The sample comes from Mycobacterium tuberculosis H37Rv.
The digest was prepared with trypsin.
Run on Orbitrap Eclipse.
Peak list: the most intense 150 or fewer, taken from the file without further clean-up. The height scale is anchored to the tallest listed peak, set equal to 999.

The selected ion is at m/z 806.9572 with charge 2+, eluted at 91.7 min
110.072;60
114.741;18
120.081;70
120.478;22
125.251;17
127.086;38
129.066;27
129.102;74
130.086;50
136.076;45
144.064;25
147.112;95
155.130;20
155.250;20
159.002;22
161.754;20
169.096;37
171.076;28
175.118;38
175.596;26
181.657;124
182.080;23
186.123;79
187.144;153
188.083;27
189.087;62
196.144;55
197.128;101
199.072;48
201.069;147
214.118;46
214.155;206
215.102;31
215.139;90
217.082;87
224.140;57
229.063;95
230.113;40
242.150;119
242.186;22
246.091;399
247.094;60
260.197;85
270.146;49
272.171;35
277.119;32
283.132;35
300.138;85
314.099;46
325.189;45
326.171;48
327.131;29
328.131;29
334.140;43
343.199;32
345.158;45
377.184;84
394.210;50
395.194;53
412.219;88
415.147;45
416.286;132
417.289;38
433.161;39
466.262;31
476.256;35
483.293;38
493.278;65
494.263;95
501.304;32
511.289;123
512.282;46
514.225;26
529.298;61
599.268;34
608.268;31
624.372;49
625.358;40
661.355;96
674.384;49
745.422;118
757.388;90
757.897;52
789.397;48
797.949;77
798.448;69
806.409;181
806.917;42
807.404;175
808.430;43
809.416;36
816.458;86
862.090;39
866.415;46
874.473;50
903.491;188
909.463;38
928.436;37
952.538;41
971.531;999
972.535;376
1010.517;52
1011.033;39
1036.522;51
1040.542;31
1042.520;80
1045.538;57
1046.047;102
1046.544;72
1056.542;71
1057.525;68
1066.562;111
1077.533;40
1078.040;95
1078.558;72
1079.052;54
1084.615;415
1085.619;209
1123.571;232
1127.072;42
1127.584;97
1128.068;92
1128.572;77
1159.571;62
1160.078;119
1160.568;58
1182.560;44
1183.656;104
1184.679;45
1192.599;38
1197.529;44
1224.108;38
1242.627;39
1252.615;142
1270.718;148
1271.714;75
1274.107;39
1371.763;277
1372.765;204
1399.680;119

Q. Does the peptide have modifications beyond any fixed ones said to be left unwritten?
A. No, none to report.

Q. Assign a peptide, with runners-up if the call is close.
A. QITSVLPGRPPLATY
Posterior probability: 99%

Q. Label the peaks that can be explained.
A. 136.076 imm(Y); 182.080 y1; 214.155 a2; 224.140 b2-H2O; 242.150 b2; 283.132 y2; 325.189 b3-H2O; 326.171 b3-NH3; 343.199 b3; 412.219 b4-H2O; 501.304 a5; 511.289 b5-H2O; 529.298 b5; 624.372 b6-H2O; 625.358 b6-NH3; 661.355 y6; 797.949 parent-H2O++; 798.448 parent-H2O++ M+1; 874.473 y8; 971.531 y9; 972.535 y9 M+1; 1084.615 y10; 1085.619 y10 M+1; 1270.718 y12; 1271.714 y12 M+1; 1371.763 y13; 1372.765 y13 M+1

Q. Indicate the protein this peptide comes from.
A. Probable fatty acyl-CoA transferase Rv3272 (Rv3272, P96877), residues 51 to 65.